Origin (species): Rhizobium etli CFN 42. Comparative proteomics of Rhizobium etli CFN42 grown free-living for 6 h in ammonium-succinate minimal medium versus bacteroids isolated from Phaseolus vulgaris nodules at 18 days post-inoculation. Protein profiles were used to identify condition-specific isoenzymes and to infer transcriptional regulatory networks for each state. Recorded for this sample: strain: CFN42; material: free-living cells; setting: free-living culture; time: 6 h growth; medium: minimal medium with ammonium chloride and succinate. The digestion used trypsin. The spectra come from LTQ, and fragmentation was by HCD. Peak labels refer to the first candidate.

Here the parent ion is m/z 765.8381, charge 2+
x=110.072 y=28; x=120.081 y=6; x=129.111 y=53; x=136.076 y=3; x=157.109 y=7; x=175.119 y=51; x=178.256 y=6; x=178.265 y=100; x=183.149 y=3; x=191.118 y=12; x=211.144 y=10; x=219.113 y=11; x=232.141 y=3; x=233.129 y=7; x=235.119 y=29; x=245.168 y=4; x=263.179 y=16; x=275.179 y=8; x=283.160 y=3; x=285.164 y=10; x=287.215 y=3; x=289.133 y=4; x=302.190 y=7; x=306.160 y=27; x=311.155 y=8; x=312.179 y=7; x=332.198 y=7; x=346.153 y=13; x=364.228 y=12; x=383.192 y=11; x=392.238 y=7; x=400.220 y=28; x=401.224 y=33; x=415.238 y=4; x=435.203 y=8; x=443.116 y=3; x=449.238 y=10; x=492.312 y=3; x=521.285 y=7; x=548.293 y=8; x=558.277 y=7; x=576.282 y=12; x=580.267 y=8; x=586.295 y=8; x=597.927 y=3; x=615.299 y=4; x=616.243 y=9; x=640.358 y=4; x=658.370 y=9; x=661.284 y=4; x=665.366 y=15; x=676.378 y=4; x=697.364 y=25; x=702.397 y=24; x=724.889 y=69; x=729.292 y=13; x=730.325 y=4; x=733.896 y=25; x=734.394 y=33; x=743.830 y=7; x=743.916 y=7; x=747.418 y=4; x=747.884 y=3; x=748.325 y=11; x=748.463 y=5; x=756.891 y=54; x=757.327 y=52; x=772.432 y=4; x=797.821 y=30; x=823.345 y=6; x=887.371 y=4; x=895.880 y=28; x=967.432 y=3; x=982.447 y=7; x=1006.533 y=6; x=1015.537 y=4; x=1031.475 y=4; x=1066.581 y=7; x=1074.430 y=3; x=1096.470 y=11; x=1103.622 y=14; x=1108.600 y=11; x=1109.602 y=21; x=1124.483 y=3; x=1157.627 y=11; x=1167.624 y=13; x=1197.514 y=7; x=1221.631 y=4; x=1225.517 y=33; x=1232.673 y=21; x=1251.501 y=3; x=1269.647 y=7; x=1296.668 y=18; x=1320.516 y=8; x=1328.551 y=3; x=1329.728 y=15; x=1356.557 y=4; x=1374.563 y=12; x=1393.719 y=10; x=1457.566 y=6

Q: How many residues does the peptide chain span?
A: The peptide is 12 residues long.

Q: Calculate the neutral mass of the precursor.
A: Multiplying (m/z − 1.00728) by 2 gives a neutral mass of 1529.662 Da.

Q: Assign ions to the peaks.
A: y1 +R (175.119); y2 +M (306.160); y3 +E (435.203); y6 +QME (823.345); y9 +TAE (1124.483); y11 +SY (1374.563); b8 (967.432); b9 +E (1096.470); b10 +E (1225.517); b11 +M (1356.557); y1-H2O (157.109); y2-NH3 (289.133); b6-NH3²⁺ (346.153); p-NH3²⁺ (757.327); Y immonium (136.076)

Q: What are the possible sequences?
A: RSYTAEQMEEMR
Confidence: confident, 99%

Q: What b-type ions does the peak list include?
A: b8, b9, b10 and b11.

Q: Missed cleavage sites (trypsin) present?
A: 1; cleavage was missed after R1.

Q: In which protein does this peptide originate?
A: Plasmid partitioning protein RepAb (repAb, Q2K288), residues 84 to 95.

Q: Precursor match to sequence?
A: With a calculated m/z of 765.8374, the error comes to +0.9 ppm.